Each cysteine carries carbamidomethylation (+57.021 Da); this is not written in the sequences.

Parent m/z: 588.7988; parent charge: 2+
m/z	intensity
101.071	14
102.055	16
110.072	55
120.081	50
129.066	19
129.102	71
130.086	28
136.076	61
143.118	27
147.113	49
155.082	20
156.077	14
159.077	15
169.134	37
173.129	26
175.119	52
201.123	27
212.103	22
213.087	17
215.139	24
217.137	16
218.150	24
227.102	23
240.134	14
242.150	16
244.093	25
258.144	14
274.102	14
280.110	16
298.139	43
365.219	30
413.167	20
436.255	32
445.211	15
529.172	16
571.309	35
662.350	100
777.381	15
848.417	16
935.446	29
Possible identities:
1. AGLSADPEAFAK (confidence 0.99)
Molecular formula: C52H81N13O18; Explained intensity: 57%; Backbone bonds with an ion: 9 of 11; Source protein: Chlorophyll a-b binding protein 3, chloroplastic (LHCB3, Q9S7M0); Position in protein: 80-91; Protein's organism: Arabidopsis thaliana; Specificity: one end was not made by the enzyme; Order not fixed by the main ion series: A1-G2, P7-E8
Peak identities: 101.071 is a2; 102.055 is imm E; 120.081 is imm F; 129.066 is b2; 129.102 is y1-H2O; 130.086 is y1-NH3; 147.113 is y1; 201.123 is y2-NH3; 218.150 is y2; 240.134 is internal-GLS-H2O; 242.150 is b3; 258.144 is internal-GLS; 274.102 is internal-SAD; 298.139 is internal-PEA; 365.219 is y3; 413.167 is internal-ADPE; 436.255 is y4; 445.211 is internal-PEAF; 662.350 is y6; 777.381 is y7; 848.417 is y8; 935.446 is y9

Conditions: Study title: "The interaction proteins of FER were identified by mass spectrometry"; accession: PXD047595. Source species: Arabidopsis thaliana. Enzyme: trypsin. MS instrument: Q Exactive Plus | fragmentation: HCD.